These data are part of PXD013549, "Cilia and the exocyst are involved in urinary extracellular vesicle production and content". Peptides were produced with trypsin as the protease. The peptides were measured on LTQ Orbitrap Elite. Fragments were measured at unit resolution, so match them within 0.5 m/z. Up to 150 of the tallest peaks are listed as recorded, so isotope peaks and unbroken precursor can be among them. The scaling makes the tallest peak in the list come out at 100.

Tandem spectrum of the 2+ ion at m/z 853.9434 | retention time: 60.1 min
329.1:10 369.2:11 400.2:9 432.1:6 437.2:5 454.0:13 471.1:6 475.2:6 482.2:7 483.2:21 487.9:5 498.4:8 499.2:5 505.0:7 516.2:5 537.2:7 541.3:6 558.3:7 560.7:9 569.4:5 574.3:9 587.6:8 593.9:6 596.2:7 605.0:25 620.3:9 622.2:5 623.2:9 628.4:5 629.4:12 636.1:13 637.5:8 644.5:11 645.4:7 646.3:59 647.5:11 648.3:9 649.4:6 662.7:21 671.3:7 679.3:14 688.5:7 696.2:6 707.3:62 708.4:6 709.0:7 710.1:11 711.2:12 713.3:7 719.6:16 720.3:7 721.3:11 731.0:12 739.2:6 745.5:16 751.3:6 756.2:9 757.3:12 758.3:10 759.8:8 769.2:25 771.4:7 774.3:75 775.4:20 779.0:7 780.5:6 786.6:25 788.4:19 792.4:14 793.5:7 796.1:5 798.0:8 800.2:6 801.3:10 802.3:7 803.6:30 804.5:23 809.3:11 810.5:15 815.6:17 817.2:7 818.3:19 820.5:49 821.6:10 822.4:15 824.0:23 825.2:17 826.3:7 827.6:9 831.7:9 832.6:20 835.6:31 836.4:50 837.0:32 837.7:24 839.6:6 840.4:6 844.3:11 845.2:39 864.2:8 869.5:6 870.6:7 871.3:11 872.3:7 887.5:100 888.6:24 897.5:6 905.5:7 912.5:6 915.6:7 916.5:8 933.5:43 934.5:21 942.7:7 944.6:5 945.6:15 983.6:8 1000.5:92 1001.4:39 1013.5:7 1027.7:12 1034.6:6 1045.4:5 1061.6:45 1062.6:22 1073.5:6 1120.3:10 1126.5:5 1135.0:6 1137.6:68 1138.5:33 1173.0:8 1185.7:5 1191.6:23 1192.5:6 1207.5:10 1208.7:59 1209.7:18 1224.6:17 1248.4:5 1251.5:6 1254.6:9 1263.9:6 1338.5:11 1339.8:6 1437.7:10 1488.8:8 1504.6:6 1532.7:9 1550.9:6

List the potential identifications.
1) VAVNDAHLLQYNH[Carbamidomethyl]R (prob. 90%)

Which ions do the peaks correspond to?
y2 369.2, b5-NH3 482.2, y3 483.2, y9²⁺ 605.0, y4 646.3, y4+i 647.5, a7 679.3, b7 707.3, b7+i 708.4, y11²⁺ 719.6, y12²⁺ 769.2, y5 774.3, y5+i 775.4, a8 792.4, b8 820.5, b8+i 821.6, p-H2O²⁺ 845.2, y6-H2O 869.5, y6 887.5, y6+i 888.6, a9 905.5, b9-NH3 916.5, b9 933.5, b9+i 934.5, y7-NH3 983.6, y7 1000.5, y7+i 1001.4, b10 1061.6, b10+i 1062.6, y8 1137.6, y8+i 1138.5, y9 1208.7, y9+i 1209.7, b11 1224.6, y11 1437.7, b13 1532.7